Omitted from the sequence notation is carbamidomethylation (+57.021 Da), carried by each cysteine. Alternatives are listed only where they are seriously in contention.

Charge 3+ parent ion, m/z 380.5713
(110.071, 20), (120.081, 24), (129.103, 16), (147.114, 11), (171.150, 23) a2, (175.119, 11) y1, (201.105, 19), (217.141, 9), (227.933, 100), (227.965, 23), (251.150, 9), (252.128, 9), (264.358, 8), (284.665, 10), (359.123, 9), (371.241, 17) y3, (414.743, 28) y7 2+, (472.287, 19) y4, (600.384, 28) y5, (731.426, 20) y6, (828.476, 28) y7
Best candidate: VVLPMKTPVR - 99%
Modifications: none
Formula: C52H94N14O12S
Calculated mass: 1138.6896 Da
Share of listed intensity explained: 40%
Backbone bonds with an ion: 6 of 9
From protein: Cytochrome c oxidase subunit 2 (COX2, E9NPD0)
Protein positions: 142-151
Order not fixed by the main ion series: V1-L3, P8-V9

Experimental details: The study covers Mus musculus and Heterocephalus glaber. Recorded for this sample: extract: in-gel tryptic digest. Protease used: trypsin. Setup: Orbitrap Exploris 480, HCD.